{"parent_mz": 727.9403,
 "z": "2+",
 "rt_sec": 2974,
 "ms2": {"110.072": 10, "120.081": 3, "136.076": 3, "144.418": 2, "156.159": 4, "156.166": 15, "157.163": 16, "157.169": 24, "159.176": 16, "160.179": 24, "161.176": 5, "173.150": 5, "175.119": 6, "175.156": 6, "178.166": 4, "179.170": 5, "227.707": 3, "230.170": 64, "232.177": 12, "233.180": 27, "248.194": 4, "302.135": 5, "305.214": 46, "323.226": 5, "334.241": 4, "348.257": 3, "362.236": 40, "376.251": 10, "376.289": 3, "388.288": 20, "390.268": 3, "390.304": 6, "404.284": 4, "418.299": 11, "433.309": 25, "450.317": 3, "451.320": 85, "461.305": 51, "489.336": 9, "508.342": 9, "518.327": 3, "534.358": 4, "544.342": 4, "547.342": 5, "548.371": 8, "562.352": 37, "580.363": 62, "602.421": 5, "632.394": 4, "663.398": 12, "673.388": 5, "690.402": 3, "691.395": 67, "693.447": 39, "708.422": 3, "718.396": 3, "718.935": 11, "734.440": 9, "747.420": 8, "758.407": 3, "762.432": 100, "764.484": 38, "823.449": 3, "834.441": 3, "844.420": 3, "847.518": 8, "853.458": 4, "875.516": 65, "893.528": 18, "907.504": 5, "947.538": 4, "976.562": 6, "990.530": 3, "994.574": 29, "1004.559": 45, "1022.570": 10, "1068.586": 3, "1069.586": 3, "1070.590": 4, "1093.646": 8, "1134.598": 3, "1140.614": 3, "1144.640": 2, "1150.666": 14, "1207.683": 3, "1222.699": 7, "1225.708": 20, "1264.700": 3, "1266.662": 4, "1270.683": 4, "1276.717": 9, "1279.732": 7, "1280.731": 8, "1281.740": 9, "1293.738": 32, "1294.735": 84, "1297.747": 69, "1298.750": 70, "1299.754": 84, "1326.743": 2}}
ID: [+304.2071]-GVTEAIEK[+304.2071]
Estimated confidence: confident
Runners-up: n/a
Elemental formula: C52[13C]14H113N11[15N]4O20
Calculated monoisotopic mass: 1453.8637 Da
Mass error: +1.6 ppm
Matched intensity: 48%
Backbone bonds with an ion: 7 of 7
From protein: CLIP-associating protein 1 (CLASP1, Q7Z460)
Protein positions: 1184-1191
Precursor neutral mass: 1453.866 Da
Residues whose order the peaks leave open: none
Fragment annotation:
  302.135 internal-TEA
  305.214 whole tag
  334.241 a1
  362.236 b1
  433.309 a2
  451.320 y1
  461.305 b2
  534.358 a3
  544.342 b3-H2O
  562.352 b3
  580.363 y2
  663.398 a4
  673.388 b4-H2O
  691.395 b4
  693.447 y3
  718.935 prec-H2O++
  734.440 a5
  762.432 b5
  764.484 y4
  847.518 a6
  875.516 b6
  893.528 y5
  976.562 y6-H2O
  994.574 y6
  1004.559 b7
  1093.646 y7

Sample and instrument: Conditions of this sample: organism: Homo sapiens; influenza A virus; strain: A549; material: cells; fraction: F14. Protease used: trypsin. Fragmented using HCD.